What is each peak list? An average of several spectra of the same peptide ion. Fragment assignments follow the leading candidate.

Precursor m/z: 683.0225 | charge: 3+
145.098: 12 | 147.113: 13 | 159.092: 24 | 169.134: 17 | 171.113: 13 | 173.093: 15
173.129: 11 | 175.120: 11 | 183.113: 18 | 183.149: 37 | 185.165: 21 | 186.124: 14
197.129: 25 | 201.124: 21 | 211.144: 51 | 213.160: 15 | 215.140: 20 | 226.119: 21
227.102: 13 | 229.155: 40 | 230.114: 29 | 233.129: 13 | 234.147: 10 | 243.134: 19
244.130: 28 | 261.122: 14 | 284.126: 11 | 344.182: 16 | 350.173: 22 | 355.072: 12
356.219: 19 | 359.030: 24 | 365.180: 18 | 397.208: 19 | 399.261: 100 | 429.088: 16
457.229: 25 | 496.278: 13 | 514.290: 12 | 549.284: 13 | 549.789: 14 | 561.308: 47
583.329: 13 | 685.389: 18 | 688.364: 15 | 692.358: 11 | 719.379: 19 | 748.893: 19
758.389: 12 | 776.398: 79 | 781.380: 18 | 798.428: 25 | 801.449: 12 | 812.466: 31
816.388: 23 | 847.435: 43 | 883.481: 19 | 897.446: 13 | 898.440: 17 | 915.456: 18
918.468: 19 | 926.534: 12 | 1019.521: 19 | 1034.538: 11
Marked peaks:
m/z 147.113: y1
m/z 234.147: y2
m/z 561.308: y5
m/z 719.379: y7
m/z 776.398: y8
m/z 847.435: y9
m/z 918.468: y10
m/z 1019.521: y11
m/z 201.124: b2
m/z 758.389: y8-H2O
m/z 915.456: y18-NH3^2+
m/z 183.113: b2-H2O
m/z 173.129: a2
m/z 226.119: TAA-H2O internal
m/z 244.130: TAA internal
m/z 159.092: W immonium
Ranked matches:
1. LSWNTIDVVTAAGGTPVMSK (confident)
Formula: C90H147N23O29S
Calculated mass: 2046.0456 Da
Matched intensity: 29%
Order taken from the database: L1-S2, W3-V9, G14-T15, P16-M18

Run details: Taxon: Escherichia coli. Fragmentation method: HCD.